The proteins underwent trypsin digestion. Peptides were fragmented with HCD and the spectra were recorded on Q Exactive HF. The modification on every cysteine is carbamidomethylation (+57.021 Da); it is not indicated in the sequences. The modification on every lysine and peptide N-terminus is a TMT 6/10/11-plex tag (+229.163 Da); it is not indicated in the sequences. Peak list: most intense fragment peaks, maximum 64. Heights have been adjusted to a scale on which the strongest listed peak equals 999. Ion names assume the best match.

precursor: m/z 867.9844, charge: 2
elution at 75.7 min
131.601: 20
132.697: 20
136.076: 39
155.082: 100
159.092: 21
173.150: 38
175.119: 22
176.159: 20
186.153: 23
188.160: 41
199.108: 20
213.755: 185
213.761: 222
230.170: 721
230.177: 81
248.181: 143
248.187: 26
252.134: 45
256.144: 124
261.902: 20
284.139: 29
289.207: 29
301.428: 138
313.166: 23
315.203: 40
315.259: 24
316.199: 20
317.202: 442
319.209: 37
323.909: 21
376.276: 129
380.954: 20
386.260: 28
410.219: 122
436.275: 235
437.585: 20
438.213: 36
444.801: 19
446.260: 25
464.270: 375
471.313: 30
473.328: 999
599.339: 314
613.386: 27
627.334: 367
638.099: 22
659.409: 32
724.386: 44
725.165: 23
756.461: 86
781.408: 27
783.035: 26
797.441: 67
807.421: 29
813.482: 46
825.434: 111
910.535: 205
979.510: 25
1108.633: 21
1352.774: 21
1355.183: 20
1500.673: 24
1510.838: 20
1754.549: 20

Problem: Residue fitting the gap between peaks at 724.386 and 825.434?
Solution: Observed 101.048, residue mass 101.048, matched to threonine (T).

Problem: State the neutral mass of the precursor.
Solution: With 1.00728 as the proton mass, (m/z − 1.00728) × 2 = 1733.954 Da.

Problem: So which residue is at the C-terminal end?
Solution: Residue: lysine (K).

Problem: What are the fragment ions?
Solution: 376.28 (y1 +K), 473.33 (y2 +P), 659.41 (y3 +W), 756.46 (y4 +P), 813.48 (y5 +G), 910.54 (y6 +P), 1108.63 (y8 +PT), 317.20 (b1 +S), 464.27 (b2 +F), 627.33 (b3 +Y), 724.39 (b4 +P), 825.43 (b5 +T), 979.51 (b7 +PG), 446.26 (b2-H2O), 807.42 (b5-H2O), 289.21 (a1), 436.28 (a2), 599.34 (a3), 797.44 (a5), 155.08 (int(PG)), 199.11 (int(PT)), 252.13 (int(PGP)), 256.14 (int(PW-CO)), 284.14 (int(PW)), 438.21 (int(PGPW)), 136.08 (imm. Y), 159.09 (imm. W), 230.17 (whole tag)

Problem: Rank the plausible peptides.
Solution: SFYPTPGPWPK
Est. probability: 99%

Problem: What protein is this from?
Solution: Microtubule cross-linking factor 3 (Mtcl3, Q6NZL0), residues 795 to 805.